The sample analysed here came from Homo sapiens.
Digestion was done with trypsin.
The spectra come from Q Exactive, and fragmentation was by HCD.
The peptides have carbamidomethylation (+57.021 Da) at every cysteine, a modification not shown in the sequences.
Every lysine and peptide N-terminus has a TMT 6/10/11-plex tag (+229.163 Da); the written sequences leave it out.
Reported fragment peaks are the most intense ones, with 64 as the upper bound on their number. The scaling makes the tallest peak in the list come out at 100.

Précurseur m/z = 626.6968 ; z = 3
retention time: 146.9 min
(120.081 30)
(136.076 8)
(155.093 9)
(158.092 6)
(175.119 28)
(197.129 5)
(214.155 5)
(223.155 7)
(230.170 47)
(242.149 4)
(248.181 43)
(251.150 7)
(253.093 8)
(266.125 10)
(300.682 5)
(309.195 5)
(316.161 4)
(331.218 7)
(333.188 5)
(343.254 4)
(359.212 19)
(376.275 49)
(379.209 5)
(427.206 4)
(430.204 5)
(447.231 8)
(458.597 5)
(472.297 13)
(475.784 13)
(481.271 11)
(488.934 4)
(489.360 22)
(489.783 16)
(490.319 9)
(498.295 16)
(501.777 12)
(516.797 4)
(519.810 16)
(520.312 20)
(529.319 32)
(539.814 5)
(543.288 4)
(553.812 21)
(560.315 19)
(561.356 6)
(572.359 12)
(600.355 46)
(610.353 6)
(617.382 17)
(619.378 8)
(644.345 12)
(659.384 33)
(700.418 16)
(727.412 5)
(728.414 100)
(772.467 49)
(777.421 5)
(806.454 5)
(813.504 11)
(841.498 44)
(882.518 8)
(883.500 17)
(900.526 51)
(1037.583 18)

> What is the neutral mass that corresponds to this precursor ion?
1877.069 Da, the result of (m/z minus 1.00728) times 3.

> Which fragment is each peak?
- 158.092: y1-NH3
- 175.119: y1
- 214.155: internal QL-CO
- 223.155: internal LH-CO
- 230.170: whole tag
- 242.149: internal QL
- 251.150: internal LH
- 266.125: internal HQ
- 316.161: y3-NH3
- 331.218: a1
- 333.188: y3
- 359.212: b1
- 379.209: internal QLH
- 430.204: y4-NH3
- 447.231: y4
- 472.297: b2
- 481.271: b7-NH3 2+
- 489.783: b7 2+
- 529.319: b3
- 543.288: y5-NH3
- 553.812: b8 2+
- 560.315: y5
- 572.359: a4
- 600.355: b4
- 610.353: b9 2+
- 659.384: y6
- 700.418: a5
- 728.414: b5
- 772.467: y7
- 813.504: a6
- 841.498: b6
- 882.518: y8-H2O
- 883.500: y8-NH3
- 900.526: y8
- 1037.583: y9

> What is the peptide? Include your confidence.
#1 ELGAQLHQLVLNSAR	99%

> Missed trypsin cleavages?
Zero missed sites.